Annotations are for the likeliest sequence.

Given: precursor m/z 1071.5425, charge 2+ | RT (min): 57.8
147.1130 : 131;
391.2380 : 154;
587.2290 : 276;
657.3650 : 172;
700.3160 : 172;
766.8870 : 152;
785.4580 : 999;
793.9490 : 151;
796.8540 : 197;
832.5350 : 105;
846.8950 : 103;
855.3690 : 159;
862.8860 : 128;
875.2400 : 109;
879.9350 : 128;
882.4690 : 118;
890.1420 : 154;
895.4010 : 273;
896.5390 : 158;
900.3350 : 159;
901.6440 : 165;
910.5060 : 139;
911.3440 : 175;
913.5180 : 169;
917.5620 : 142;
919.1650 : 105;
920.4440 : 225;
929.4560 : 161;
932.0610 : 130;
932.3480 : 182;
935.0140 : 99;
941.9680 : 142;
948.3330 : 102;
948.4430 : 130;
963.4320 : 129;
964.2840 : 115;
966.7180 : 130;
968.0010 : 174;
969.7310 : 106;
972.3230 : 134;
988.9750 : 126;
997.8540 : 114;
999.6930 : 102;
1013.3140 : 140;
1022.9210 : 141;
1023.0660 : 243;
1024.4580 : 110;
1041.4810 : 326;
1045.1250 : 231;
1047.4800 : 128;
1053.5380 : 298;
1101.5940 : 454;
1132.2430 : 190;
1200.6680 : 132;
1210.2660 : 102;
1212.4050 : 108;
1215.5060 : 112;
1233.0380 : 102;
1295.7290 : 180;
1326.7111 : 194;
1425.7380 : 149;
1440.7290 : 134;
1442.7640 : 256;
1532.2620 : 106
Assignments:
785.4580	y7+
1101.5940	y11+
1041.4810	b9+
587.2290	b5+
1442.7640	y14+
700.3160	b6+
913.5180	y9+
391.2380	y3+
1425.7380	y14-NH3+
1200.6680	y12+
147.1130	y1+
1024.4580	b9-NH3+
Sequences that fit:
* AQEEEIQNVTSGAPPSILMK (prob. 90%)
Mods: none | Calculated monoisotopic mass: 2141.0674 Da | Error: +1.4 ppm | Explained intensity: 30% | Cleavages seen: 8 of 19 | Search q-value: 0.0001 | From protein: Uncharacterized protein (TGME49_299250, A0A125YUL4)

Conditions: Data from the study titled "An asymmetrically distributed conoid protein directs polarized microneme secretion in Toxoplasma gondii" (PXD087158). The sample analysed here came from Toxoplasma gondii ME49. Sample conditions: extract: streptavidin enrichment of biotinylated proteins, in-gel tryptic digest. Digestion enzyme: trypsin.